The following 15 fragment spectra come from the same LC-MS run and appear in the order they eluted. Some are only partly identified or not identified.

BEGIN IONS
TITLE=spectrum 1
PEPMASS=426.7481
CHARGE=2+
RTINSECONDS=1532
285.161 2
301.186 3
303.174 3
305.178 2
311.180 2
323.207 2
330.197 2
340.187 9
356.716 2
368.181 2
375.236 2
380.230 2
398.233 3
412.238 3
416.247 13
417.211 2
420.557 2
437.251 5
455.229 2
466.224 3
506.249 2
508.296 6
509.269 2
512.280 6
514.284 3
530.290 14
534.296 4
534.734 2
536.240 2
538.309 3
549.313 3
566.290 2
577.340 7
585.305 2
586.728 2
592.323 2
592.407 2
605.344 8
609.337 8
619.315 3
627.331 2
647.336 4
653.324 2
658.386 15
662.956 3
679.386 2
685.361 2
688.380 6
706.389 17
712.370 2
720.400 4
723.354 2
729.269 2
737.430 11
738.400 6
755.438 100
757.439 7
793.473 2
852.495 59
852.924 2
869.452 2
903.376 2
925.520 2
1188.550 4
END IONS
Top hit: PPKNPATK (0.99)
Annotated peaks: 301.186: y3-H2O, 303.174: b6²⁺, 323.207: b3, 398.233: y4-H2O, 416.247: y4, 437.251: b4, 512.280: y5-H2O, 530.290: y5, 534.296: b5, 577.340: a6, 605.344: b6, 609.337: internal PKNPAT, 658.386: y6, 688.380: b7-H2O, 706.389: b7, 737.430: y7-H2O, 738.400: y7-NH3, 755.438: y7, 852.495: p

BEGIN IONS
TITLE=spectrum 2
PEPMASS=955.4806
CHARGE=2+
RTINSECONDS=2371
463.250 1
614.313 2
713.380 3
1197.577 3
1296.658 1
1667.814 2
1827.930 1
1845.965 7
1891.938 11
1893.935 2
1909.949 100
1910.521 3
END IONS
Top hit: ELNKEVSTNTAM[Oxidation]IQTSK (0.90)
Annotated peaks: 463.250: y4, 614.313: b5, 713.380: b6, 1197.577: y11, 1667.814: y15, 1909.949: p

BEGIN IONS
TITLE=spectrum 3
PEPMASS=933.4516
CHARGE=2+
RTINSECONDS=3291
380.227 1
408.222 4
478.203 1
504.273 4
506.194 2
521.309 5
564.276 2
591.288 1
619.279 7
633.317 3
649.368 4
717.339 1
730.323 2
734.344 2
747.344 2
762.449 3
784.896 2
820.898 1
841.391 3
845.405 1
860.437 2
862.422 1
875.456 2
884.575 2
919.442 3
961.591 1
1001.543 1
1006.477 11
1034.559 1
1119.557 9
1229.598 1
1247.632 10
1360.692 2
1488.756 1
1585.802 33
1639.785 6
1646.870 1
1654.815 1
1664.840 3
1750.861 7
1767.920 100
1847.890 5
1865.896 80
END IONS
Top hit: IS[Phospho]PQIQLSGQTEQTQK (0.95)
Annotated peaks: 408.222: b4-H3PO4, 478.203: a4, 504.273: y4, 506.194: b4, 521.309: b5-H3PO4, 591.288: a5, 619.279: b5, 633.317: y5, 649.368: b6-H3PO4, 717.339: y6-NH3, 730.323: b6-NH3, 747.344: b6, 762.449: b7-H3PO4, 784.896: y14-NH3²⁺, 845.405: y7-NH3, 860.437: b7, 862.422: y7, 919.442: y8, 1006.477: y9, 1034.559: b10-H3PO4, 1119.557: y10, 1229.598: y11-H2O, 1247.632: y11, 1360.692: y12, 1488.756: y13, 1585.802: y14, 1654.815: y15-H3PO4, 1865.896: p

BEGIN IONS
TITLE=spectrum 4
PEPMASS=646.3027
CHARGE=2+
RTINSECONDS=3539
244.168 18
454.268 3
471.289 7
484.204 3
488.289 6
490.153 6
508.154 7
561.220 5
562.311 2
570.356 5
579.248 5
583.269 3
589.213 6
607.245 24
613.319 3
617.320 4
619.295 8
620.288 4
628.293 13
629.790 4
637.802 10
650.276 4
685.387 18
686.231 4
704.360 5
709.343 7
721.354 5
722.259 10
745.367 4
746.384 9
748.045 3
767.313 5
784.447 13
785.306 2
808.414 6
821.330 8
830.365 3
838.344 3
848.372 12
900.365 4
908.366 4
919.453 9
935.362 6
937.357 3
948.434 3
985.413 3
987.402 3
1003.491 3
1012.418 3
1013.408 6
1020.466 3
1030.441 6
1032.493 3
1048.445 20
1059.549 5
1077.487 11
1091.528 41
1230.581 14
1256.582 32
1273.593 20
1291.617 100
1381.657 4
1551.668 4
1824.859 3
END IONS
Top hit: AEGPEVDVNLPK with an aluminium ion in place of three protons (+23.958 Da) (unlocalised) (0.90)
Annotated peaks: 244.168: y2, 454.268: y4-NH3, 471.289: y4, 484.204: b5, 570.356: y5, 583.269: b6, 637.802: p-NH3²⁺, 709.343: y6, 722.259: b7, 808.414: y7, 821.330: b8, 919.453: y8-H2O, 935.362: b9, 1030.441: b10-H2O, 1048.445: b10, 1091.528: y10

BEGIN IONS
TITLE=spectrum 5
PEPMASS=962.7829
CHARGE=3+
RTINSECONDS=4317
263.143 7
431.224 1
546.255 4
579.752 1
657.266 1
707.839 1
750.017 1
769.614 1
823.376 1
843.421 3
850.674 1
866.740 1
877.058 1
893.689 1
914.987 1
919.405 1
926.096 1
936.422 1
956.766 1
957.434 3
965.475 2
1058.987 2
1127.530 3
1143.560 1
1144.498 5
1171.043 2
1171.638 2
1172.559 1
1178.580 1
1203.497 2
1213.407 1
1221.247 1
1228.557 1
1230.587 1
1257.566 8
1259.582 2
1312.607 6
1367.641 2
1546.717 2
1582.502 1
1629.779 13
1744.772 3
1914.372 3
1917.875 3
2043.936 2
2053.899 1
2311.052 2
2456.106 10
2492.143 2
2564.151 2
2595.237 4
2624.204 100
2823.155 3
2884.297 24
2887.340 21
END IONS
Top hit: VVGDREN[Deamidated]GSDNLPSSAGSGDKPLSDPAPF (0.45) or VVGDRENGSDN[Deamidated]LPSSAGSGDKPLSDPAPF (0.45)
Same sequence; the site is what is uncertain.
Annotated peaks (first sequence): 263.143: y2, 431.224: y4, 546.255: y5, 843.421: y8, 956.766: p-H2O³⁺, 1127.530: b23²⁺, 1143.560: y11, 1144.498: b11, 1171.043: b24²⁺, 1228.557: b25²⁺, 1230.587: y12, 1257.566: b12, 1312.607: b27²⁺, 1629.779: y17, 2043.936: b21, 2456.106: b25, 2624.204: b27

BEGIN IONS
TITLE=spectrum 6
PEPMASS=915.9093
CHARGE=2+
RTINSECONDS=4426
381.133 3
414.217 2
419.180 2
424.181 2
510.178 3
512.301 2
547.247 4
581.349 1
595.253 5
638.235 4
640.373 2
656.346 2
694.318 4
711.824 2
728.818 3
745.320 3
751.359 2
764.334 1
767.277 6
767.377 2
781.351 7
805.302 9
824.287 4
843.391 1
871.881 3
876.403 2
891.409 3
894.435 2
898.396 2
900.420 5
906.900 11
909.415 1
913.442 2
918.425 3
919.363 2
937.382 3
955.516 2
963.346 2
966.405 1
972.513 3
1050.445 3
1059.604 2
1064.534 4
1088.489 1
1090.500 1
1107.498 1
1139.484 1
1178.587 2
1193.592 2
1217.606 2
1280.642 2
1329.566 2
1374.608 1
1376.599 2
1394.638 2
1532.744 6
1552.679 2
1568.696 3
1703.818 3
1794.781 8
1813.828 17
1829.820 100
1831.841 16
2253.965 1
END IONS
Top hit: AGVEEQEGLLSFQEDR + an aluminium ion in place of three protons (+23.958 Da) (site open) (0.90)
Annotated peaks: 381.133: b4, 510.178: b5, 547.247: y4, 638.235: b6, 694.318: y5, 764.334: y6-NH3, 767.277: b7, 781.351: y6, 824.287: b8, 871.881: y15-NH3²⁺, 894.435: y7, 906.900: p-H2O²⁺, 919.363: b9-H2O, 937.382: b9, 1064.534: y9, 1193.592: y10, 1394.638: b13-H2O

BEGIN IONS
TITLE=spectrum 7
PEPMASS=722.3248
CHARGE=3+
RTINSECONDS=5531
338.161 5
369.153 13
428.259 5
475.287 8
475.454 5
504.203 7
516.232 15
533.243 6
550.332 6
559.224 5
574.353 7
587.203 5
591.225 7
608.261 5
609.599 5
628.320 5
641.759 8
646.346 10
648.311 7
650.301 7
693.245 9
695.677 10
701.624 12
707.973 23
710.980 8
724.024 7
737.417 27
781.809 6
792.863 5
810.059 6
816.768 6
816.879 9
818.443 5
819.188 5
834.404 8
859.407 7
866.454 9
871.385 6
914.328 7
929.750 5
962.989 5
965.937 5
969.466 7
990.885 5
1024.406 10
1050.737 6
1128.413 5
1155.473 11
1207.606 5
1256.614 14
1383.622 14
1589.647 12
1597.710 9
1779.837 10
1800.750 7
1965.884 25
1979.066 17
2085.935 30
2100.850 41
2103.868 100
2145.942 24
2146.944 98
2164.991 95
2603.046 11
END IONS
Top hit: QAWFIENEEQEYVQTVK plus an aluminium ion in place of three protons (+23.958 Da), site not determined (0.40)
Annotated peaks: 369.153: b3-NH3, 475.287: y4, 516.232: b4-NH3, 533.243: b4, 574.353: y5, 628.320: b5-H2O, 646.346: b5, 737.417: y6, 816.879: y13²⁺, 1779.837: y14, 1800.750: b14-H2O, 1965.884: y15, 2164.991: p

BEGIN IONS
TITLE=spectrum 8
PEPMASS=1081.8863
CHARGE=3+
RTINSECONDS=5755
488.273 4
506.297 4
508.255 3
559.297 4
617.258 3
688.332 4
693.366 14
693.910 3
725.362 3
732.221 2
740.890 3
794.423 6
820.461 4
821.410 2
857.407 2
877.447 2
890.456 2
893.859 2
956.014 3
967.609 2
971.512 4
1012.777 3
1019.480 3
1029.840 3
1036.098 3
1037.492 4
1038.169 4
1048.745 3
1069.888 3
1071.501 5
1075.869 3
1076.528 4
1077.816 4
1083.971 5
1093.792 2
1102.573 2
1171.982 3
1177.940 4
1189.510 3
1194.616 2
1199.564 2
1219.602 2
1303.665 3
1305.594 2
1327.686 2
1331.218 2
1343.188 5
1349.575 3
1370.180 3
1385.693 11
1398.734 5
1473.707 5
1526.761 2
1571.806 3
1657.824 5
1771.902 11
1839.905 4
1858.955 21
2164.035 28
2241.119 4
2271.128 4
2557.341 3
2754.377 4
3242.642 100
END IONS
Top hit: KYTLPPGVDPTQ[Deamidated]VSSSLSPEGTLTVEAPM[Oxidation]PK (0.60) or KYTLPPGVDPTQ[Deamidated]VSSSLSPEGTLTVEAP[Oxidation]MPK (0.10) or KYTLPPGVDPTQ[Deamidated]VSSSLSPEGTLTVEAPMP[Oxidation]K (0.10)
Same sequence; the site is what is uncertain.
Annotated peaks (first sequence): 506.297: b4, 559.297: y5, 688.332: y6, 693.366: y13²⁺, 821.410: b16-NH3²⁺, 877.447: b17-H2O²⁺, 971.512: b9, 1075.869: p-H2O³⁺, 1102.573: y10, 1343.188: b26²⁺, 1370.180: b27-NH3²⁺, 1385.693: y13, 1571.806: b15, 1771.902: b17, 1858.955: b18

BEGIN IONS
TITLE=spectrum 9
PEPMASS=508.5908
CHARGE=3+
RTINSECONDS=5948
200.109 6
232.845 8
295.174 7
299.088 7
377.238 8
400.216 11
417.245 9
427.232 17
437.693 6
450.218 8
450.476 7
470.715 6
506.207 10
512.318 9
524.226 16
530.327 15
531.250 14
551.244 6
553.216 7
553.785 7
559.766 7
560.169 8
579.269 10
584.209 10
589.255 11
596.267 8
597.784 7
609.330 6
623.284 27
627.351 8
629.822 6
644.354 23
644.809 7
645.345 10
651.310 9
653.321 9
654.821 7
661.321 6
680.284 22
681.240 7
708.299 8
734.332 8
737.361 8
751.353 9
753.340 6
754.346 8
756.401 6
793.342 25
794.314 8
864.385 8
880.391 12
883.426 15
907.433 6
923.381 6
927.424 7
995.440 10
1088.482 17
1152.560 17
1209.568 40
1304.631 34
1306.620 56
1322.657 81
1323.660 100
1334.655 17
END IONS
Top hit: SLLGEVEQNLQAAK with an aluminium ion in place of three protons (+23.958 Da); the site is not settled (0.40)
Annotated peaks: 400.216: y4-NH3, 417.245: y4, 427.232: internal NLQA, 530.327: y5, 627.351: y6-NH3, 653.321: y12-H2O²⁺, 734.332: b7-H2O, 880.391: b8, 907.433: y8-H2O, 1306.620: b12, 1323.660: y12

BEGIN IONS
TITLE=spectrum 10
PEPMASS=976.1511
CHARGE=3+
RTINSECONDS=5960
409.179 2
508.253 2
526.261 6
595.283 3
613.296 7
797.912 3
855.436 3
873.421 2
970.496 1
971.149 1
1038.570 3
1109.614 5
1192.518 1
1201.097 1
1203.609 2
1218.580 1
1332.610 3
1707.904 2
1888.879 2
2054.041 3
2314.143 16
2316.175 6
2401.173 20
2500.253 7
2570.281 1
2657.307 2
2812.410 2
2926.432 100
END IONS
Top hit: GGPGSAVSPYPTFNPSSDVAALHK[Formyl]AIMVK (0.20) or GGPGSAVSPYPTFNPS[Formyl]SDVAALHKAIMVK (0.05) or GGPGSAVSPYPTFNPSS[Formyl]DVAALHKAIMVK (0.05)
Same sequence; the site is what is uncertain.
Annotated peaks (first sequence): 409.179: b6-H2O, 508.253: b7-H2O, 526.261: b7, 595.283: b8-H2O, 613.296: b8, 873.421: b10, 970.496: p-NH3³⁺, 1201.097: y22²⁺, 1218.580: b13, 1332.610: b14, 1888.879: b20, 2054.041: y19, 2314.143: y21, 2401.173: y22, 2500.253: y23, 2812.410: y27

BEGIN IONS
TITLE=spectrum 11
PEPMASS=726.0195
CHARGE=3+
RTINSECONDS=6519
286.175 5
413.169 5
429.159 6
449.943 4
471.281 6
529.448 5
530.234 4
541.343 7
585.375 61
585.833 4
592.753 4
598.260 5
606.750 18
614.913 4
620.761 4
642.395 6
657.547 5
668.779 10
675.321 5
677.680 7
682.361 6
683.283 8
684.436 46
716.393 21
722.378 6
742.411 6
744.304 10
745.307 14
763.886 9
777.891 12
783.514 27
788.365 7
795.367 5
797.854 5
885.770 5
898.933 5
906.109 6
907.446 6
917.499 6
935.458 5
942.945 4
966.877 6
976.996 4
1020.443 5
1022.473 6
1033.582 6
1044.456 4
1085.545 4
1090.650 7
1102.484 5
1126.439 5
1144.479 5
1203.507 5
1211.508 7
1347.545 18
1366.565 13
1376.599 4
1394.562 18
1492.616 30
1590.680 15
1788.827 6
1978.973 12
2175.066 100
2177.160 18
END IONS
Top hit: LSYQNDPPFGSYVVPITVR with an aluminium ion in place of three protons (+23.958 Da) (unlocalised) (0.40)
Annotated peaks: 471.281: y4-NH3, 585.375: y5, 684.436: y6, 716.393: y13²⁺, 783.514: y7, 1033.582: y9, 1126.439: b10-NH3, 1492.616: b13

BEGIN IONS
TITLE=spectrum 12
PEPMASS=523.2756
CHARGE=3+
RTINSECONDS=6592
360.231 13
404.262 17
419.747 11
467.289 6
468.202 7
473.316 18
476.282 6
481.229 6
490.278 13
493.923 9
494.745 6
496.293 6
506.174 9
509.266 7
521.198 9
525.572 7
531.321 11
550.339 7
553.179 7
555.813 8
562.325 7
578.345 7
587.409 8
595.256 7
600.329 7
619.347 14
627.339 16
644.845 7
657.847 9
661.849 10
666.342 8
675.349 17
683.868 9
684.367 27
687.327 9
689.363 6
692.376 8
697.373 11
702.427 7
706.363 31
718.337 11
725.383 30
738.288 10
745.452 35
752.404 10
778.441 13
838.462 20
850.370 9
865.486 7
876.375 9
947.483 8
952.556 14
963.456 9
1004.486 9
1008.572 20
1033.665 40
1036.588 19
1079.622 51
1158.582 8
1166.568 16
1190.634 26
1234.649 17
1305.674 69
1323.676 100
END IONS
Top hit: unidentified

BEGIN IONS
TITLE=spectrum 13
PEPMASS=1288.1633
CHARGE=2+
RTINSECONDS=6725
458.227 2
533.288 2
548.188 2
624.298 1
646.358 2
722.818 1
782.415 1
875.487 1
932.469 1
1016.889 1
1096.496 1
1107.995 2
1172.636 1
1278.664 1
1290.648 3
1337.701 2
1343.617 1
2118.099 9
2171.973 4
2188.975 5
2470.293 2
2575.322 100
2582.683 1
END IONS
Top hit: TLN[Deamidated]QPDSQLQLTTGNGLFLSEGLK (0.40) or TLNQ[Deamidated]PDSQLQLTTGNGLFLSEGLK (0.10) or TLNQPDSQLQLTTGN[Deamidated]GLFLSEGLK (0.05)
Same sequence; the site is what is uncertain.
Annotated peaks (first sequence): 458.227: b4, 533.288: y5, 2118.099: y20, 2575.322: p

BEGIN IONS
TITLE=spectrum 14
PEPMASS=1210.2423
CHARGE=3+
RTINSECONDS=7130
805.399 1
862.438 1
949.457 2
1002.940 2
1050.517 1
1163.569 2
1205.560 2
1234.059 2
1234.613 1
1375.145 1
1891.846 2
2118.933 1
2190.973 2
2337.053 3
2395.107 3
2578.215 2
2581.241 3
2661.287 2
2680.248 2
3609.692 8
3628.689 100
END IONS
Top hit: ITGGSHFYVSDEAQNN[Deamidated]GLIDAFGALTSGNTDLSQK (0.35) or ITGGSHFYVSDEAQN[Deamidated]NGLIDAFGALTSGNTDLSQK (0.05)
Same sequence; the site is what is uncertain.
Annotated peaks (first sequence): 805.399: y7, 862.438: y8, 949.457: y9, 1050.517: y10, 1163.569: y11, 1234.613: y12, 1375.145: b27-H2O²⁺, 1891.846: b18, 2190.973: b21, 2395.107: b23, 2680.248: b26, 3628.689: p

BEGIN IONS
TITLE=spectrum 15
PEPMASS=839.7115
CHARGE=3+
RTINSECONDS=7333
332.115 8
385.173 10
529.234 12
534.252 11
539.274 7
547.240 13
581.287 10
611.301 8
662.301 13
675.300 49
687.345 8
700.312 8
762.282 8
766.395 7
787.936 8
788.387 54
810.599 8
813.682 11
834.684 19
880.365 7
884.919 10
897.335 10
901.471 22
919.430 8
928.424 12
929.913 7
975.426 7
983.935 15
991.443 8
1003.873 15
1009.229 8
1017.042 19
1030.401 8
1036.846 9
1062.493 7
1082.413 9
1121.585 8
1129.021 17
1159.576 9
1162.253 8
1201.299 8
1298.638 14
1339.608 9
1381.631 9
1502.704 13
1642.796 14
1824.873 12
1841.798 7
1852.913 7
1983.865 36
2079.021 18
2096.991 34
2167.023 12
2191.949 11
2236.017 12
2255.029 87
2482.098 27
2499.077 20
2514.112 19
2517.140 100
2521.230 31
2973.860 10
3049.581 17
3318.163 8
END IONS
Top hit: DFSALESQLQDTQELLQEENR + an aluminium ion in place of three protons (+23.958 Da) (site open) (0.40)
Annotated peaks: 529.234: y4-H2O, 534.252: b5, 547.240: y4, 675.300: y5, 788.387: y6, 901.471: y7, 983.935: y16-NH3²⁺, 1502.704: y12, 1983.865: y16, 2096.991: y17, 2255.029: y19

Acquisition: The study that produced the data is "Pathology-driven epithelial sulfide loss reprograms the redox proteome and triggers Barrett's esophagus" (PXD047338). Taxon: Homo sapiens. Sample conditions: material: esophageal biopsy. Digestion of the proteins employed trypsin. For these measurements the instrument was timsTOF Pro 2.